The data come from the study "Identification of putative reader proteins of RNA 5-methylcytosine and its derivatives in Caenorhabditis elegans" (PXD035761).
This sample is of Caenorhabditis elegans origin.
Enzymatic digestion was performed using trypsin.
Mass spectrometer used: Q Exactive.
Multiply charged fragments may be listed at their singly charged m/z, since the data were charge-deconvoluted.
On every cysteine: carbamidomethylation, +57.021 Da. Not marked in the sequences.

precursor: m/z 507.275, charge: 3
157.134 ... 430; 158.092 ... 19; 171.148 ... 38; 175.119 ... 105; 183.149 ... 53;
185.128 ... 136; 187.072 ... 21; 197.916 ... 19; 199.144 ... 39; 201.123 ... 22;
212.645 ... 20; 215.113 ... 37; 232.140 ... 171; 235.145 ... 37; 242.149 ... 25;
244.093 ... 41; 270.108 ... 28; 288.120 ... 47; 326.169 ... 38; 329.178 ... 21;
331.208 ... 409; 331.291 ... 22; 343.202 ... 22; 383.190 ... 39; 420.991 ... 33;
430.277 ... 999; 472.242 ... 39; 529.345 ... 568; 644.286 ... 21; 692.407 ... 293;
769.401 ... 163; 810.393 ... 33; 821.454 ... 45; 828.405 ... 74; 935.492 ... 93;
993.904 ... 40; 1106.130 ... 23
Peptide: ALGETLNEYVVVGR - 99%
Modified residues: none | Monoisotopic mass: 1518.8042 Da | Explained intensity: 87% | Bonds covered: 11 of 13 | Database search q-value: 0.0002 | Taxon: Caenorhabditis elegans | Observed mass: 1518.803 Da | Stretches of unproven order: A1-L2, E4-T5
Peak annotations: 430.28 [y4], 529.35 [y5], 157.13 [a2], 331.21 [y3], 692.41 [y6], 232.14 [y2], 185.13 [b2], 175.12 [y1], 935.49 [y8], 828.41 [b8], 288.12 [internal GET], 821.45 [y7], 244.09 [internal NE], 199.14 [internal VV], 472.24 [b5], 171.15 [internal VV-CO], 215.11 [y2-NH3], 810.39 [b8-H2O], 270.11 [internal GET-H2O], 242.15 [b3], 187.07 [internal GE], 158.09 [y1-NH3]